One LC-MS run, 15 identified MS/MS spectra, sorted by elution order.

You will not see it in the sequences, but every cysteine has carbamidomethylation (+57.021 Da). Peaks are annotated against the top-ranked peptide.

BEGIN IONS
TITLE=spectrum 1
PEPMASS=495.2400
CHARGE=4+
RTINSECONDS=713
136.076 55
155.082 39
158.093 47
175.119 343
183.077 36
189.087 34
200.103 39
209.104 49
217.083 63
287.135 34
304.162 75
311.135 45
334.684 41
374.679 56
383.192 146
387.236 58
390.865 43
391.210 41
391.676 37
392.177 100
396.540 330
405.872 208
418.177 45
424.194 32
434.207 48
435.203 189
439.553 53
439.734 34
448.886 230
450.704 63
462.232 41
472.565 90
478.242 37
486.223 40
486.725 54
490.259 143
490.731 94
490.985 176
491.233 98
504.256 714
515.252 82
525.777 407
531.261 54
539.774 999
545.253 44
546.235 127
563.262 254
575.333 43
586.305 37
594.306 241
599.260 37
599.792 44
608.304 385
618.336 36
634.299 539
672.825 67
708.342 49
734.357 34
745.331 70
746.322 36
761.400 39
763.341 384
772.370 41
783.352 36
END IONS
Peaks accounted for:
* 175.119 = y1
* 304.162 = y2
* 435.203 = y3
* 563.262 = y4
* 634.299 = y5
* 763.341 = y6
* 450.704 = y7^2
* 486.223 = y8^2
* 383.192 = b6^2
* 439.734 = b7^2
* 504.256 = b8^2
* 539.774 = b9^2
* 608.304 = b10^2
* 405.872 = b10^3
* 672.825 = b11^2
* 448.886 = b11^3
* 708.342 = b12^2
* 472.565 = b12^3
* 772.370 = b13^2
* 515.252 = b13^3
* 158.093 = y1-NH3
* 287.135 = y2-NH3
* 418.177 = y3-NH3
* 545.253 = y4-H2O
* 546.235 = y4-NH3
* 745.331 = y6-H2O
* 746.322 = y6-NH3
* 374.679 = b6-NH3^2
* 531.261 = b9-NH3^2
* 599.792 = b10-NH3^2
* 490.985 = precursor-NH3^4
* 200.103 = int AQ
* 209.104 = int AH
* 491.233 = precursor-NH3^4+i
Candidates, best first:
* RAHERDLEAHEAQMER (prob. 99%)

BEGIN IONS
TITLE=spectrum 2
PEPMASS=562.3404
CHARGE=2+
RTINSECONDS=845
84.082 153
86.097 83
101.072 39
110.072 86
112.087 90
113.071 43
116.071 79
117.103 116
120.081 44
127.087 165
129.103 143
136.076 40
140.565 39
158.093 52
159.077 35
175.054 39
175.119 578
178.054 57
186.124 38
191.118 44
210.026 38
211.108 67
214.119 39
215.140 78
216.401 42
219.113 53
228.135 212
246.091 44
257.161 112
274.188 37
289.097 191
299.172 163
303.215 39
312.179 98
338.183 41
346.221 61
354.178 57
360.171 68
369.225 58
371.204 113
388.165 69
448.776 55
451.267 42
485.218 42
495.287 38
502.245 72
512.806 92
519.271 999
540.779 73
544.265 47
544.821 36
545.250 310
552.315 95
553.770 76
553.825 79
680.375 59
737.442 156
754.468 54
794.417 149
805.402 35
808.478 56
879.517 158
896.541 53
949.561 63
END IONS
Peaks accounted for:
* 175.119 = y1
* 754.468 = y6
* 896.541 = y8
* 448.776 = y8^2
* 512.806 = y9^2
* 228.135 = b2
* 299.172 = b3
* 949.561 = b9
* 158.093 = y1-NH3
* 737.442 = y6-NH3
* 369.225 = y6-NH3^2
* 808.478 = y7-NH3
* 879.517 = y8-NH3
* 211.108 = b2-NH3
* 553.825 = precursor-NH3^2
* 86.097 = L/I immonium
* 101.072 = Q immonium
* 112.087 = R-NH3 immonium
Candidates, best first:
* VQAAPVRLNR (prob. 98%)

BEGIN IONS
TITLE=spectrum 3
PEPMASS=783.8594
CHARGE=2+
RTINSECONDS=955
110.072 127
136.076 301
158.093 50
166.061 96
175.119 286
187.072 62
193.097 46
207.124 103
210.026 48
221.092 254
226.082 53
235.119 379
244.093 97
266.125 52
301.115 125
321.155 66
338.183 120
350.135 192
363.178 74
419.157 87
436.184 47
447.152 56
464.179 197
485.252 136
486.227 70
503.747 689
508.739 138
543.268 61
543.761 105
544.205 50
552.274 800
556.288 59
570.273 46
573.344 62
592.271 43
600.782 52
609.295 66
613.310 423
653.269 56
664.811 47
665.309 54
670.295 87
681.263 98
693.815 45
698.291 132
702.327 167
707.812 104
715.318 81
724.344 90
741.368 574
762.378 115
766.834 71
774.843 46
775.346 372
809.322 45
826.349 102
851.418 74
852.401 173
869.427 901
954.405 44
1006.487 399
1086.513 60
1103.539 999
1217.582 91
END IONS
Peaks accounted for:
* 175.119 = y1
* 338.183 = y2
* 485.252 = y3
* 556.288 = y4
* 613.310 = y5
* 741.368 = y6
* 869.427 = y7
* 1006.487 = y8
* 503.747 = y8^2
* 1103.539 = y9
* 552.274 = y9^2
* 1217.582 = y10
* 609.295 = y10^2
* 702.327 = y12^2
* 221.092 = b2
* 350.135 = b3
* 464.179 = b4
* 698.291 = b6
* 826.349 = b7
* 954.405 = b8
* 158.093 = y1-NH3
* 321.155 = y2-NH3
* 724.344 = y6-NH3
* 852.401 = y7-NH3
* 1086.513 = y9-NH3
* 543.761 = y9-NH3^2
* 600.782 = y10-NH3^2
* 664.811 = y11-H2O^2
* 665.309 = y11-NH3^2
* 693.815 = y12-NH3^2
* 447.152 = b4-NH3
* 544.205 = b5-NH3
* 681.263 = b6-NH3
* 809.322 = b7-NH3
* 193.097 = a2
* 436.184 = a4
* 670.295 = a6
* 775.346 = precursor-NH3^2
* 187.072 = int GE
* 207.124 = int PH-CO
* 226.082 = int EN-H2O
* 235.119 = int PH
* 244.093 = int EN
* 266.125 = int HQ
* 301.115 = int GEN
* 363.178 = int PHQ
* 110.072 = H immonium
* 136.076 = Y immonium
Candidates, best first:
* YGENPHQQGAFYR (prob. 99%)

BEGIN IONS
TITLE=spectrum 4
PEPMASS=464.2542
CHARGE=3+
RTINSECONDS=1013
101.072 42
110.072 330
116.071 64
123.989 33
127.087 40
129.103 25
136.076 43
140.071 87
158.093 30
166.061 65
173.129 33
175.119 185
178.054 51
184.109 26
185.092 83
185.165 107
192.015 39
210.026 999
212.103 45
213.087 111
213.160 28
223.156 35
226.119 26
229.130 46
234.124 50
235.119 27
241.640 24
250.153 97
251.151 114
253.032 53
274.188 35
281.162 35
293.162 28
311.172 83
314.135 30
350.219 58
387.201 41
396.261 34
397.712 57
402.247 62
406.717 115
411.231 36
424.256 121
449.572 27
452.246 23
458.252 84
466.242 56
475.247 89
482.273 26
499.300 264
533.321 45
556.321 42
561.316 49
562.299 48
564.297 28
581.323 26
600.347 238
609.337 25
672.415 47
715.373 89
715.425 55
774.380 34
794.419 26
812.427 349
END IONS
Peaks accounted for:
* 175.119 = y1
* 274.188 = y2
* 402.247 = y3
* 499.300 = y4
* 250.153 = y4^2
* 600.347 = y5
* 715.373 = y6
* 812.427 = y7
* 406.717 = y7^2
* 475.247 = y8^2
* 581.323 = y10^2
* 158.093 = y1-NH3
* 482.273 = y4-NH3
* 241.640 = y4-NH3^2
* 794.419 = y7-H2O
* 397.712 = y7-H2O^2
* 466.242 = y8-H2O^2
* 212.103 = b2-H2O
* 213.087 = b2-NH3
* 311.172 = b3-H2O
* 424.256 = b4-H2O
* 561.316 = b5-H2O
* 562.299 = b5-NH3
* 281.162 = b5-H2O^2
* 774.380 = b7-NH3
* 387.201 = b7-H2O^2
* 101.072 = a1
* 458.252 = precursor-H2O^3
* 185.165 = int VI-CO
* 213.160 = int VI
* 223.156 = int IH-CO
* 226.119 = int PQ
* 235.119 = int HP
* 251.151 = int IH
* 314.135 = int PDT
* 350.219 = int VIH
* 110.072 = H immonium
Candidates, best first:
* QTVIHPDTPQVR (prob. 99%)

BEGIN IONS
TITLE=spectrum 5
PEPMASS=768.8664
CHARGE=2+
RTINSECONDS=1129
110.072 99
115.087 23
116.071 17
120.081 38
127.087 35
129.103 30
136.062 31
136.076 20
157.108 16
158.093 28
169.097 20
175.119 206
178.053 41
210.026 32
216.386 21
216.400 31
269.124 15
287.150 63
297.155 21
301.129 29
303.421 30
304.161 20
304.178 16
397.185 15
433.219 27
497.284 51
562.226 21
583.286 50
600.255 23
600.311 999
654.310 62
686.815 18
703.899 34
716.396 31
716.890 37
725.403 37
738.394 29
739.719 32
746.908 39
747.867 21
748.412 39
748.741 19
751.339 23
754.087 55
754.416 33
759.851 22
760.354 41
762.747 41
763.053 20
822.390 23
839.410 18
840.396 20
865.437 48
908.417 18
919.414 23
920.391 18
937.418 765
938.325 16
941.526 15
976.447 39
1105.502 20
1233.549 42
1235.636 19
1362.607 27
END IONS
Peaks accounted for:
* 175.119 = y1
* 304.161 = y2
* 600.311 = y5
* 919.414 = y8
* 976.447 = y9
* 304.178 = b2
* 433.219 = b3
* 822.390 = b7
* 937.418 = b8
* 1105.502 = b10
* 1233.549 = b11
* 1362.607 = b12
* 157.108 = y1-H2O
* 158.093 = y1-NH3
* 583.286 = y5-NH3
* 686.815 = y12-NH3^2
* 287.150 = b2-NH3
* 920.391 = b8-NH3
* 759.851 = precursor-H2O^2
* 760.354 = precursor-NH3^2
* 169.097 = int PA
* 297.155 = int PAQ
* 120.081 = F immonium
Candidates, best first:
* FREQGFGDPAQER (prob. 99%)

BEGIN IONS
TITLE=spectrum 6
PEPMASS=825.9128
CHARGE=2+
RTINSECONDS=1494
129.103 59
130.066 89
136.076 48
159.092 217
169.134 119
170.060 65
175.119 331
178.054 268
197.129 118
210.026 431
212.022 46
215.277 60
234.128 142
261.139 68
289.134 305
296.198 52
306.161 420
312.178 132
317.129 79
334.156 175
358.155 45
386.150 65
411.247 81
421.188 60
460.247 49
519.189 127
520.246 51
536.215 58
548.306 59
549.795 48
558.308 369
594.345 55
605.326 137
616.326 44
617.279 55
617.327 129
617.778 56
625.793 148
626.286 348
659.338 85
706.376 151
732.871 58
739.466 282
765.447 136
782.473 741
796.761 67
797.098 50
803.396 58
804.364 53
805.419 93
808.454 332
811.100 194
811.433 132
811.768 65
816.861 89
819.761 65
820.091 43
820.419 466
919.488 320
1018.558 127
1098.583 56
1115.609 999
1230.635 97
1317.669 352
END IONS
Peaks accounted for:
* 175.119 = y1
* 312.178 = y2
* 411.247 = y3
* 548.306 = y4
* 605.326 = y5
* 706.376 = y6
* 820.419 = y7
* 919.488 = y8
* 460.247 = y8^2
* 1018.558 = y9
* 1115.609 = y10
* 558.308 = y10^2
* 1230.635 = y11
* 1317.669 = y12
* 659.338 = y12^2
* 732.871 = y13^2
* 334.156 = b2
* 421.188 = b3
* 536.215 = b4
* 803.396 = y7-NH3
* 1098.583 = y10-NH3
* 549.795 = y10-NH3^2
* 306.161 = a2
* 169.134 = int PV-CO
* 197.129 = int PV
* 296.198 = int PVV
* 159.092 = W immonium
Candidates, best first:
* WFSDPVVNTGHVHR (prob. 99%)

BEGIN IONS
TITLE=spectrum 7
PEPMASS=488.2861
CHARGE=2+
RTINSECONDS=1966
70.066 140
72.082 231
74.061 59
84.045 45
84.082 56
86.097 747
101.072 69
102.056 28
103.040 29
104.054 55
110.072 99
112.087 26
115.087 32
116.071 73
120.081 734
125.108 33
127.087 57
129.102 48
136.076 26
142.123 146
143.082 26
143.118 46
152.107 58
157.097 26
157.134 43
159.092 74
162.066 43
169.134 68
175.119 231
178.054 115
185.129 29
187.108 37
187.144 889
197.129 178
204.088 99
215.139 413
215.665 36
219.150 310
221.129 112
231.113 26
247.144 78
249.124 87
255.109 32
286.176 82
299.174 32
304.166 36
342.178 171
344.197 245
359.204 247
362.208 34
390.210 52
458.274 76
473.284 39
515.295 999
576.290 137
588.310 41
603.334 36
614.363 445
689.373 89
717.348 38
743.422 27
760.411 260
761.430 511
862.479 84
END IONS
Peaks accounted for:
* 175.119 = y1
* 359.204 = y3
* 458.274 = y4
* 515.295 = y5
* 614.363 = y6
* 761.430 = y7
* 862.479 = y8
* 215.139 = b2
* 362.208 = b3
* 342.178 = y3-NH3
* 221.129 = y4-NH3^2
* 299.174 = y6-NH3^2
* 743.422 = y7-H2O
* 197.129 = b2-H2O
* 344.197 = b3-H2O
* 187.144 = a2
* 129.102 = int VG-CO
* 157.097 = int VG
* 219.150 = int FV-CO
* 231.113 = int TF-H2O
* 247.144 = int FV
* 249.124 = int TF
* 304.166 = int FVG
* 70.066 = P immonium
* 72.082 = V immonium
* 74.061 = T immonium
* 86.097 = L/I immonium
* 112.087 = R-NH3 immonium
* 120.081 = F immonium
Candidates, best first:
* LTFVGVPSR (prob. 99%)

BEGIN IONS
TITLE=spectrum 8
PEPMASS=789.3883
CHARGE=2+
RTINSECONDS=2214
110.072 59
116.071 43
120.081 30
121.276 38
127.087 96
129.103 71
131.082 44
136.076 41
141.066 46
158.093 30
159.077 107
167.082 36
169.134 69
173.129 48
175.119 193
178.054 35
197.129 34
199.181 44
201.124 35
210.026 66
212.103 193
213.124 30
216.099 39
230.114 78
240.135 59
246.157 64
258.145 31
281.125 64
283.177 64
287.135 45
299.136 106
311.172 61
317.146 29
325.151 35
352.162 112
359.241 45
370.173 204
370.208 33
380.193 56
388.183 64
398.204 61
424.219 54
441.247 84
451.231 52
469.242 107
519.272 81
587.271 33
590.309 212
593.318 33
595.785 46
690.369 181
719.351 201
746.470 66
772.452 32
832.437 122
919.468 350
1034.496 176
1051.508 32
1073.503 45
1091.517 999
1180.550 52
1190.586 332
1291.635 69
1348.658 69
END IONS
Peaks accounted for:
* 175.119 = y1
* 246.157 = y2
* 359.241 = y3
* 519.272 = y4
* 590.309 = y5
* 719.351 = y6
* 832.437 = y7
* 919.468 = y8
* 1034.496 = y9
* 1091.517 = y10
* 1190.586 = y11
* 1291.635 = y12
* 1348.658 = y13
* 159.077 = b2
* 230.114 = b3
* 287.135 = b4
* 388.183 = b5
* 158.093 = y1-NH3
* 451.231 = y8-H2O^2
* 1073.503 = y10-H2O
* 141.066 = b2-H2O
* 212.103 = b3-H2O
* 370.173 = b5-H2O
* 469.242 = b6-H2O
* 131.082 = a2
* 173.129 = int TV-CO
* 201.124 = int TV
* 216.099 = int SAG
* 240.135 = int GTV-H2O
* 258.145 = int GTV
* 317.146 = int SAGT
Candidates, best first:
* ASAGTVGDSLEACLAR (prob. 99%)

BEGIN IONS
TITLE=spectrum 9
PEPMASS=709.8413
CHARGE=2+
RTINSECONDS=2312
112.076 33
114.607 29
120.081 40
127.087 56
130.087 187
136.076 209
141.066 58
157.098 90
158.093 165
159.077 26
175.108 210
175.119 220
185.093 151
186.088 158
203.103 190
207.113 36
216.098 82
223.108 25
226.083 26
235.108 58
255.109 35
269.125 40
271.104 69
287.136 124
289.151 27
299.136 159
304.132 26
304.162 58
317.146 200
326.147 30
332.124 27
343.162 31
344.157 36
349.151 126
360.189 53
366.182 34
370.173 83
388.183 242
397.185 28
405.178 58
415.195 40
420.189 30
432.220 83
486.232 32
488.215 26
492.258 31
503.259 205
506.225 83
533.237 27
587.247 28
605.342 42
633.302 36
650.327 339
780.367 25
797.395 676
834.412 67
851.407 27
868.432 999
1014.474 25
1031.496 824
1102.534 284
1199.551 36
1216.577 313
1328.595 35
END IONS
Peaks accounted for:
* 175.119 = y1
* 304.162 = y2
* 432.220 = y3
* 503.259 = y4
* 650.327 = y5
* 797.395 = y6
* 868.432 = y7
* 1031.496 = y8
* 1102.534 = y9
* 1216.577 = y10
* 203.103 = b2
* 317.146 = b3
* 388.183 = b4
* 158.093 = y1-NH3
* 287.136 = y2-NH3
* 415.195 = y3-NH3
* 486.232 = y4-NH3
* 633.302 = y5-NH3
* 780.367 = y6-NH3
* 851.407 = y7-NH3
* 1014.474 = y8-NH3
* 1199.551 = y10-NH3
* 185.093 = b2-H2O
* 299.136 = b3-H2O
* 370.173 = b4-H2O
* 533.237 = b5-H2O
* 175.108 = a2
* 289.151 = a3
* 360.189 = a4
* 186.088 = int NA
* 207.113 = int AY-CO
* 216.098 = int TN
* 235.108 = int AY
* 349.151 = int NAY
* 366.182 = int AFF
* 420.189 = int NAYA
* 120.081 = F immonium
* 136.076 = Y immonium
Candidates, best first:
* TTNAYAFFAQER (prob. 99%)

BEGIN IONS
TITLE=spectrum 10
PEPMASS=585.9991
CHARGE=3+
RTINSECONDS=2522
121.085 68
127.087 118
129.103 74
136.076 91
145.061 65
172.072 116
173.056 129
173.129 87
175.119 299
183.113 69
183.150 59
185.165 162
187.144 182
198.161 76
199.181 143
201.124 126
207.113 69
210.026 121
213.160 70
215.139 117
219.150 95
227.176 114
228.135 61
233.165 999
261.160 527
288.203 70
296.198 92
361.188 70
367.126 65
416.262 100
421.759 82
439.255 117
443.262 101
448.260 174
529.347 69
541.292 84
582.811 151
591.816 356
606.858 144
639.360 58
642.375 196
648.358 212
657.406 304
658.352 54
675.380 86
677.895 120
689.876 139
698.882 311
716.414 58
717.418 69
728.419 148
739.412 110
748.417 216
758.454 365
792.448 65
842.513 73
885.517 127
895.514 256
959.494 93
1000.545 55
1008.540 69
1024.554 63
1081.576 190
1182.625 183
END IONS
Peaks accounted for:
* 175.119 = y1
* 288.203 = y2
* 416.262 = y4
* 529.347 = y5
* 657.406 = y7
* 758.454 = y8
* 895.514 = y9
* 448.260 = y9^2
* 1024.554 = y10
* 1081.576 = y11
* 541.292 = y11^2
* 1182.625 = y12
* 591.816 = y12^2
* 648.358 = y13^2
* 698.882 = y14^2
* 748.417 = y15^2
* 261.160 = b2
* 439.255 = y9-H2O^2
* 582.811 = y12-H2O^2
* 689.876 = y14-H2O^2
* 739.412 = y15-H2O^2
* 443.262 = b4-H2O
* 233.165 = a2
* 173.129 = int VT-CO
* 183.113 = int VT-H2O
* 185.165 = int LV-CO
* 187.144 = int TL-CO
* 201.124 = int VT
* 213.160 = int LV
* 215.139 = int TL
Candidates, best first:
* FLVTLTGEHTGALGAIR (prob. 99%)

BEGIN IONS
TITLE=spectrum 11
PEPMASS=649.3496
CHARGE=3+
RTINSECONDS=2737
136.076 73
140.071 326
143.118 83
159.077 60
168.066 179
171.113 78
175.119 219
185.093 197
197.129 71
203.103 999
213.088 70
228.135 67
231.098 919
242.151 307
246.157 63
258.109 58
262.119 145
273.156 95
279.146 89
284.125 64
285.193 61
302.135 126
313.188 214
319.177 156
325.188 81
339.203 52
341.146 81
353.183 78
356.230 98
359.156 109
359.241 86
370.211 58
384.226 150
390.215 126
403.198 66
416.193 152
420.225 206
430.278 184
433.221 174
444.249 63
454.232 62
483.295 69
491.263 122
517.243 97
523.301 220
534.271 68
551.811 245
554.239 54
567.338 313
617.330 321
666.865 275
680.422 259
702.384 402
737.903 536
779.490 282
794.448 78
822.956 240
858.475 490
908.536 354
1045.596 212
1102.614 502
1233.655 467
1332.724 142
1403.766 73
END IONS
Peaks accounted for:
* 175.119 = y1
* 246.157 = y2
* 359.241 = y3
* 430.278 = y4
* 567.338 = y5
* 680.422 = y6
* 779.490 = y7
* 908.536 = y8
* 1045.596 = y9
* 523.301 = y9^2
* 1102.614 = y10
* 551.811 = y10^2
* 1233.655 = y11
* 617.330 = y11^2
* 1332.724 = y12
* 666.865 = y12^2
* 1403.766 = y13
* 702.384 = y13^2
* 737.903 = y14^2
* 794.448 = y15^2
* 822.956 = y16^2
* 858.475 = y17^2
* 231.098 = b2
* 302.135 = b3
* 359.156 = b4
* 213.088 = b2-H2O
* 284.125 = b3-H2O
* 341.146 = b4-H2O
* 454.232 = b5-H2O
* 203.103 = a2
* 143.118 = int GL-CO
* 171.113 = int GL
* 242.151 = int AGL
* 258.109 = int EAG
* 313.188 = int AGLA
Candidates, best first:
* TEAGLAAVMGHEVIHALAR (prob. 99%)

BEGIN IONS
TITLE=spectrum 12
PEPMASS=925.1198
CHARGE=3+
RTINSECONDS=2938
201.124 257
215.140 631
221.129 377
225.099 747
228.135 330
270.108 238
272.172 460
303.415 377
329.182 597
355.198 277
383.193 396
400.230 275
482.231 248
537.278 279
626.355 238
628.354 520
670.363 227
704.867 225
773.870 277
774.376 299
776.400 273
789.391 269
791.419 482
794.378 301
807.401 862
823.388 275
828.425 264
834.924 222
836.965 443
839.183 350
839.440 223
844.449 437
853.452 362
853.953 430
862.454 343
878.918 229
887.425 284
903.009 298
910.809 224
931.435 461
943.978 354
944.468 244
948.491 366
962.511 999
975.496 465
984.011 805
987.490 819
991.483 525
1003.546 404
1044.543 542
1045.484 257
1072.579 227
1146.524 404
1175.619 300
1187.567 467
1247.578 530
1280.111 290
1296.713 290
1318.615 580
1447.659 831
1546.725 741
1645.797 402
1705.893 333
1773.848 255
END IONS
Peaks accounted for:
* 537.278 = y5
* 794.378 = y7
* 931.435 = y8
* 1045.484 = y9
* 1146.524 = y10
* 1247.578 = y11
* 1318.615 = y12
* 1447.659 = y13
* 1546.725 = y14
* 773.870 = y14^2
* 1645.797 = y15
* 1773.848 = y16
* 943.978 = y17^2
* 987.490 = y18^2
* 1187.567 = y22^2
* 1280.111 = y24^2
* 215.140 = b2
* 329.182 = b3
* 878.918 = y16-NH3^2
* 383.193 = b4-NH3
* 774.376 = y14^2+i
Candidates, best first:
* TLNAGDDISLQVVEATTNHQEFGTGR (prob. 99%)

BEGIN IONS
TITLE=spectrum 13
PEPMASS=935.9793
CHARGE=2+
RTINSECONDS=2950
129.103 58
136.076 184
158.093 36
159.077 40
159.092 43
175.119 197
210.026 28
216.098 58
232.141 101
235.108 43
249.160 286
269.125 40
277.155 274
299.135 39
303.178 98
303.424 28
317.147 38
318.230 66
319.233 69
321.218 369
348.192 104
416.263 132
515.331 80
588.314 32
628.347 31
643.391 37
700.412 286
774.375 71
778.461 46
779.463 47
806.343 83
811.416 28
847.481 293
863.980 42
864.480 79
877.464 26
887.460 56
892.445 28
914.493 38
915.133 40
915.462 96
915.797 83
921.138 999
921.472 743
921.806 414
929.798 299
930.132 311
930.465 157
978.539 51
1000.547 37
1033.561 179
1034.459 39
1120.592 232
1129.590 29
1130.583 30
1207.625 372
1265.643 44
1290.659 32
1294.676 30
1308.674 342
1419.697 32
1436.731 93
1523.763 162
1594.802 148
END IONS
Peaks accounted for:
* 175.119 = y1
* 303.178 = y2
* 416.263 = y3
* 515.331 = y4
* 643.391 = y5
* 700.412 = y6
* 847.481 = y7
* 1033.561 = y8
* 1120.592 = y9
* 1207.625 = y10
* 1308.674 = y11
* 1436.731 = y12
* 1523.763 = y13
* 1594.802 = y14
* 277.155 = b2
* 348.192 = b3
* 158.093 = y1-NH3
* 1290.659 = y11-H2O
* 1419.697 = y12-NH3
* 249.160 = a2
* 159.077 = int AS
* 216.098 = int SQ
* 235.108 = int YA
* 299.135 = int SQT-H2O
* 317.147 = int SQT
* 136.076 = Y immonium
* 159.092 = W immonium
Candidates, best first:
* IYASQTSSWFGQVIQR (prob. 99%)

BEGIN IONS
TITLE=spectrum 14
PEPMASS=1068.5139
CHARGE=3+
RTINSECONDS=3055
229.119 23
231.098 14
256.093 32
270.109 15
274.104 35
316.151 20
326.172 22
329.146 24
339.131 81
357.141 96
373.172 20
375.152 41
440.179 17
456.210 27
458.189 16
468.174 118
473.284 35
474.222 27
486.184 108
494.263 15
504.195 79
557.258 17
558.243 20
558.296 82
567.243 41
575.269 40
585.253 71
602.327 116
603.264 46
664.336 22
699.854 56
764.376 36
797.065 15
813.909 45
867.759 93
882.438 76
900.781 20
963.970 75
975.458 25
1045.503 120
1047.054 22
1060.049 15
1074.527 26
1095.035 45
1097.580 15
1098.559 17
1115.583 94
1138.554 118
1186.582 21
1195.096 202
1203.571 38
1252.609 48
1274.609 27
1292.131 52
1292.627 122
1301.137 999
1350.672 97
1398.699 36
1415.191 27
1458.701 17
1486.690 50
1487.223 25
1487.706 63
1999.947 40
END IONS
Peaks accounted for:
* 473.284 = y4
* 602.327 = y5
* 1115.583 = y9
* 558.296 = y9^2
* 664.336 = y11^2
* 1398.699 = y12
* 699.854 = y12^2
* 764.376 = y13^2
* 813.909 = y14^2
* 882.438 = y15^2
* 963.970 = y16^2
* 1045.503 = y17^2
* 1095.035 = y18^2
* 1138.554 = y19^2
* 1195.096 = y20^2
* 1252.609 = y21^2
* 1301.137 = y22^2
* 1350.672 = y23^2
* 1415.191 = y24^2
* 1458.701 = y25^2
* 1487.223 = y26^2
* 231.098 = b2
* 375.152 = b4
* 504.195 = b5
* 603.264 = b6
* 1097.580 = y9-H2O
* 1098.559 = y9-NH3
* 1186.582 = y20-NH3^2
* 1292.131 = y22-H2O^2
* 1292.627 = y22-NH3^2
* 270.109 = b3-H2O
* 357.141 = b4-H2O
* 486.184 = b5-H2O
* 585.253 = b6-H2O
* 575.269 = a6
* 229.119 = int EV
* 256.093 = int GSE-H2O
* 274.104 = int GSE
* 316.151 = int SEV
* 326.172 = int EVP
* 373.172 = int GSEV
Candidates, best first:
* ETGSEVPDLSVYYHVEAPDERLDELANR (prob. 99%)

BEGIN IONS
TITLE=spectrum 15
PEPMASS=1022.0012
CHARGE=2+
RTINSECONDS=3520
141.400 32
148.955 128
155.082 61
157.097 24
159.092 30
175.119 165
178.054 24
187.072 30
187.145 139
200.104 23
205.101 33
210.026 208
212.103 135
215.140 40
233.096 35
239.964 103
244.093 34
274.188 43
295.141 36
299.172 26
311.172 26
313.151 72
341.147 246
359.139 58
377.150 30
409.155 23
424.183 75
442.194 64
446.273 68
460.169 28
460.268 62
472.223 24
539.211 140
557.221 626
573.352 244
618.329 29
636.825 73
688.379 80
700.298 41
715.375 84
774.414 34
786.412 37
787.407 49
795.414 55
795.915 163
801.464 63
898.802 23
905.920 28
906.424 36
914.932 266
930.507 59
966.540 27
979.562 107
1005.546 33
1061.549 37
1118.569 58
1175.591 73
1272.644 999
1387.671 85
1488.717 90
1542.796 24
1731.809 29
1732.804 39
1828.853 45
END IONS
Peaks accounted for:
* 175.119 = y1
* 274.188 = y2
* 460.268 = y3
* 573.352 = y4
* 688.379 = y5
* 801.464 = y6
* 930.507 = y7
* 1061.549 = y8
* 1118.569 = y9
* 1175.591 = y10
* 1272.644 = y11
* 636.825 = y11^2
* 1387.671 = y12
* 1488.717 = y13
* 1731.809 = y16
* 1828.853 = y17
* 914.932 = y17^2
* 215.140 = b2
* 905.920 = y17-H2O^2
* 906.424 = y17-NH3^2
* 187.145 = a2
* 155.082 = int PG
* 187.072 = int GE
* 212.103 = int PGG
* 244.093 = int GGE
* 341.147 = int PGGE
* 442.194 = int PGGET
* 557.221 = int PGGETD
* 159.092 = W immonium
* 1732.804 = y16+i
Candidates, best first:
* TLPGGETDPGGMEIDLWVR (prob. 99%)

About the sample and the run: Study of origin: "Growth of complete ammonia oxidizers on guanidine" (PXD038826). Taxonomy: Candidatus Nitrospira inopinata. The proteins had been digested by trypsin. How were the spectra acquired? On Q Exactive HF, using HCD.